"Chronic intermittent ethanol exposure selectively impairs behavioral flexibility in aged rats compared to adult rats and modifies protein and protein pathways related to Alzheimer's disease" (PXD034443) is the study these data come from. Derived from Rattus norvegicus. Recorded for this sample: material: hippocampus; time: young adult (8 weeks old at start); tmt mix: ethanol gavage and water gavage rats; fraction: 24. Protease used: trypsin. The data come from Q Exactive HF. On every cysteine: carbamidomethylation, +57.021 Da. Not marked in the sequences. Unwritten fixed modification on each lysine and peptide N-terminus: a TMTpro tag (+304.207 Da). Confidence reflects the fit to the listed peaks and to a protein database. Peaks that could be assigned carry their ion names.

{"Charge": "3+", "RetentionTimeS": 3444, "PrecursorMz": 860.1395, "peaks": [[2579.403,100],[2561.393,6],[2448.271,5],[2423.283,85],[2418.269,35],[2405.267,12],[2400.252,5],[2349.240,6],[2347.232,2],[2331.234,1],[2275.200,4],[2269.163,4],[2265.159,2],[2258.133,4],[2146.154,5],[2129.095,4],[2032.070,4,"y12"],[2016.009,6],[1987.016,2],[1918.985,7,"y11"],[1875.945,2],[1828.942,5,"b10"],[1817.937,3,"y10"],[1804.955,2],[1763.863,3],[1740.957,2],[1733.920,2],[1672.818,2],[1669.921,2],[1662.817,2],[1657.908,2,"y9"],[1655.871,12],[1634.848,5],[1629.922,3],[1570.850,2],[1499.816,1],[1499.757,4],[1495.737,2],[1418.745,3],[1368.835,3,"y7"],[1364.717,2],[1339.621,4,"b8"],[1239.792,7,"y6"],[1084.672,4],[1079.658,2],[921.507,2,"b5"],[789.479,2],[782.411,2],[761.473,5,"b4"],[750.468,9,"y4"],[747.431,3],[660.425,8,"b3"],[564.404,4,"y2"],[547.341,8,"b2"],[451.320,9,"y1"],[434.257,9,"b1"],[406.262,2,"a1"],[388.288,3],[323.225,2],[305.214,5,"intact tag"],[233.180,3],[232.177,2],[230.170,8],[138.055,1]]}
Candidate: ELLTCCEEGKGELK (prob. 50%); or ELLTCCEEGKGEIK (prob. 50%)
The sequence fits with Ile and with Leu.
Observed mass: 2577.397 Da